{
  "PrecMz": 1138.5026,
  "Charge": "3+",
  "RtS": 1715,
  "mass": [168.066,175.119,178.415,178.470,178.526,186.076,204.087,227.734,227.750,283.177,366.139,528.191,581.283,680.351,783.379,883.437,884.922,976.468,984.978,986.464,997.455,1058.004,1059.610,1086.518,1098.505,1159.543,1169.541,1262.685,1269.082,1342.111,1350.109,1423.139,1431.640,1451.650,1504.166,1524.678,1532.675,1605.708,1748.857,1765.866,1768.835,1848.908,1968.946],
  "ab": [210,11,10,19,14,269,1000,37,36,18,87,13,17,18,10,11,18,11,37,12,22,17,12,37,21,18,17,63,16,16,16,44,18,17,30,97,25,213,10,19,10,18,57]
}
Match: ISPGKN[+1647.6132]ATGMEVGWYR - strong
PTMs: an N-glycan of composition HexNAc5Hex3Fuc1 on N6
Calculated mass: 3412.4750 Da
Matched intensity: 71%
Bonds covered: 7 of 15
Peak identities: 204.087: ox HexNAc | 186.076: ox HexNAc-H2O | 168.066: ox HexNAc-2H2O | 366.139: ox HexHexNAc | 1968.946: Y1+ | 1086.518: b(11)+ | 984.978: Y1++ | 997.455: y(8)+ | 1098.505: y(9)+ | 1765.866: Y0+ | 1159.543: Y2+Fuc++ | 283.177: int(PGK) | 680.351: y(5)+ | 1058.004: Y1+Fuc++ | 1169.541: y(10)+ | 581.283: y(4)+ | 528.191: ox Hex2HexNAc | 883.437: Y0++ | 175.119: y(1)+ | 783.379: y(14)++

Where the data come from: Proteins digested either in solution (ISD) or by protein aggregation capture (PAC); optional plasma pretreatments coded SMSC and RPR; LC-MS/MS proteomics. The digesting enzyme was trypsin. The spectra were recorded with HCD fragmentation.